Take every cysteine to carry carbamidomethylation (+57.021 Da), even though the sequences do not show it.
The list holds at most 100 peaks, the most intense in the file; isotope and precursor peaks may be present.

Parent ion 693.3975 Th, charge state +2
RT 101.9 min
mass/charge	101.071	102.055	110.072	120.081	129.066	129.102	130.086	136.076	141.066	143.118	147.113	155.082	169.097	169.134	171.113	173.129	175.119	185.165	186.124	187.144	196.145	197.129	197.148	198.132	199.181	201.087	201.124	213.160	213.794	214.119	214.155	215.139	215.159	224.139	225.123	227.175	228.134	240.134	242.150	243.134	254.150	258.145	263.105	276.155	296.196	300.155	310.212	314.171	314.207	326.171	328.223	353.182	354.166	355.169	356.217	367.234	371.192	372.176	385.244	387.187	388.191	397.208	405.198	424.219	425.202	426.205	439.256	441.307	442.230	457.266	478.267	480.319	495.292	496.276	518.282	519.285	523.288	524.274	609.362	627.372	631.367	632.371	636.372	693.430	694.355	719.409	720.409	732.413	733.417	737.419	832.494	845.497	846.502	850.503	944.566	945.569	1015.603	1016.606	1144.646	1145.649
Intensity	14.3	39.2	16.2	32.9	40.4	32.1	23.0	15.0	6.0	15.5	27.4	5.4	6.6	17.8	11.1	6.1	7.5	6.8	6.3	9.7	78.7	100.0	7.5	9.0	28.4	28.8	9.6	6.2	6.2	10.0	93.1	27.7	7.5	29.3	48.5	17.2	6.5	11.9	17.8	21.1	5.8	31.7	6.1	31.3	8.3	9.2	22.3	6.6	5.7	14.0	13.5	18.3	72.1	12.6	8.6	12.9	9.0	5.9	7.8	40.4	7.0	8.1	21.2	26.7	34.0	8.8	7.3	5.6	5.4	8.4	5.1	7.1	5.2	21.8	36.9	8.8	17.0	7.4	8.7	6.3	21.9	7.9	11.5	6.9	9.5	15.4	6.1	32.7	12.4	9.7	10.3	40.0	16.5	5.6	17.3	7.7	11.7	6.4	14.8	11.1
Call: QIEAVLTLLEEK - secure
Elemental formula: C62H108N14O21 | Share of listed intensity explained: 75% | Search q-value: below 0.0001 | Residues the ladder does not order: Q1-I2
Matched peaks: 147.113 = y(1) | 276.155 = y(2) | 405.198 = y(3) | 518.282 = y(4) | 631.367 = y(5) | 732.413 = y(6) | 845.497 = y(7) | 944.566 = y(8) | 1015.603 = y(9) | 1144.646 = y(10) | 242.150 = b(2) | 371.192 = b(3) | 442.230 = b(4) | 129.102 = y(1)-H2O | 130.086 = y(1)-NH3 | 258.145 = y(2)-H2O | 387.187 = y(3)-H2O | 224.139 = b(2)-H2O | 225.123 = b(2)-NH3 | 353.182 = b(3)-H2O | 354.166 = b(3)-NH3 | 424.219 = b(4)-H2O | 425.202 = b(4)-NH3 | 523.288 = b(5)-H2O | 524.274 = b(5)-NH3 | 636.372 = b(6)-H2O | 737.419 = b(7)-H2O | 850.503 = b(8)-H2O | 101.071 = a(1) | 214.155 = a(2) | 143.118 = AV-CO internal | 171.113 = AV internal | 185.165 = VL-CO internal | 187.144 = LT-CO internal | 197.129 = LT-H2O internal | 199.181 = LL-CO internal | 201.087 = EA internal | 213.160 = VL internal | 215.139 = LT internal | 227.175 = LL internal | 243.134 = IE internal | 296.196 = VLT-H2O internal | 300.155 = EAV internal | 310.212 = LTL-H2O internal | 314.171 = IEA internal | 314.207 = VLT internal | 328.223 = LTL internal | 356.217 = LLE internal | 372.176 = LEE internal | 385.244 = AVLT internal | 441.307 = LTLL internal | 457.266 = TLLE internal | 102.055 = E immonium | 198.132 = LT-H2O internal iso1 | 215.159 = a(2) iso1 | 355.169 = b(3)-NH3 iso1 | 388.191 = y(3)-H2O iso1 | 426.205 = b(4)-NH3 iso1 | 519.285 = y(4) iso1 | 632.371 = y(5) iso1 | 733.417 = y(6) iso1 | 846.502 = y(7) iso1 | 945.569 = y(8) iso1 | 1016.606 = y(9) iso1 | 1145.649 = y(10) iso1

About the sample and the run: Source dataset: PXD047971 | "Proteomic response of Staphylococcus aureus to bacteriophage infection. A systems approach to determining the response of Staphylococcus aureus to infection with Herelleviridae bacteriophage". Source species: Staphylococcus aureus. Proteins were subjected to digestion with trypsin. MS used: Q Exactive HF.